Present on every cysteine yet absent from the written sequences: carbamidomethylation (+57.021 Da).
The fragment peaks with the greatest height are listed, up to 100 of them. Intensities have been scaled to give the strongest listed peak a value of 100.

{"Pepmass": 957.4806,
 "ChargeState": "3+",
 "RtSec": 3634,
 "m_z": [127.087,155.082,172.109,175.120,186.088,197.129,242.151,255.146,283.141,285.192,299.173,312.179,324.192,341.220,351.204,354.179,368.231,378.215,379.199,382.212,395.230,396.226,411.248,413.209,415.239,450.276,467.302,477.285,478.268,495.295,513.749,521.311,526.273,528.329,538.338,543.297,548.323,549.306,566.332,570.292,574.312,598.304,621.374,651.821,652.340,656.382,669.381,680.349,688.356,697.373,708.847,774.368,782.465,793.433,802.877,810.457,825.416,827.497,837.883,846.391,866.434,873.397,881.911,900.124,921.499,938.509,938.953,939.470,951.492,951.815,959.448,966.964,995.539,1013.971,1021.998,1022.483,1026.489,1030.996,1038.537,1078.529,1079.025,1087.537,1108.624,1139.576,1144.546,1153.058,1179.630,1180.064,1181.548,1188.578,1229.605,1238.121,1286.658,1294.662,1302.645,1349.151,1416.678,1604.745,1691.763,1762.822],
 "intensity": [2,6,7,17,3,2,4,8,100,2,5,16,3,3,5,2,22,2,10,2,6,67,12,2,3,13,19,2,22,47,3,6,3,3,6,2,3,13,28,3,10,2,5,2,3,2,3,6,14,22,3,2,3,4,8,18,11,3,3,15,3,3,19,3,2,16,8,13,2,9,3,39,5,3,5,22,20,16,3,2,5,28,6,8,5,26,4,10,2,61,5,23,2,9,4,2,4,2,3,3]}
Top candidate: PGQLVAMLQGIASGMNYLSNHNYVHR
Reliability: 99%
Modifications: none
Elemental formula: C125H196N38O36S2
Precursor error: +2.9 ppm
Intensity explained: 88%
From protein: Ephrin type-A receptor 1 (EPHA1, P21709)
Location: 723-748
Observed mass: 2869.420 Da
Order taken from the database: P1-G2, S19-N20
Assignments: a2 = 127.087, b2 = 155.082, y1 = 175.120, internal-GQ = 186.088, internal-QL = 242.151, a3 = 255.146, b3 = 283.141, internal-GQL = 299.173, y2 = 312.179, internal-QLV = 341.220, a4 = 368.231, b4-H2O = 378.215, b4-NH3 = 379.199, b4 = 396.226, y3 = 411.248, y6 2+ = 413.209, internal-LVAM = 415.239, a5 = 467.302, b5-H2O = 477.285, b5-NH3 = 478.268, b5 = 495.295, y8 2+ = 513.749, a6 = 538.338, b6-H2O = 548.323, b6-NH3 = 549.306, b6 = 566.332, y9 2+ = 570.292, y4 = 574.312, y10 2+ = 651.821, a7 = 669.381, b7-NH3 = 680.349, y5 = 688.356, b7 = 697.373, y11 2+ = 708.847, y12 2+ = 774.368, a8 = 782.465, b8-NH3 = 793.433, y13 2+ = 802.877, b8 = 810.457, y6 = 825.416, y14-NH3 2+ = 837.883, y14 2+ = 846.391, y15-NH3 2+ = 873.397, y15 2+ = 881.911, b9-NH3 = 921.499, b9 = 938.509, parent-NH3 3+ = 951.815, y17 2+ = 966.964, b10 = 995.539, y18-H2O 2+ = 1021.998, y18-NH3 2+ = 1022.483, y8 = 1026.489, y18 2+ = 1030.996, y19-H2O 2+ = 1078.529, y19-NH3 2+ = 1079.025, y19 2+ = 1087.537, b11 = 1108.624, y9 = 1139.576, y20-NH3 2+ = 1144.546, y20 2+ = 1153.058, y21-NH3 2+ = 1180.064, y21 2+ = 1188.578, y22-NH3 2+ = 1229.605, y22 2+ = 1238.121, y23 2+ = 1294.662, y10 = 1302.645, y11 = 1416.678, y13 = 1604.745, y14 = 1691.763, y15 = 1762.822

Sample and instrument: The biological source of the sample is Homo sapiens. The method of fragmentation was HCD.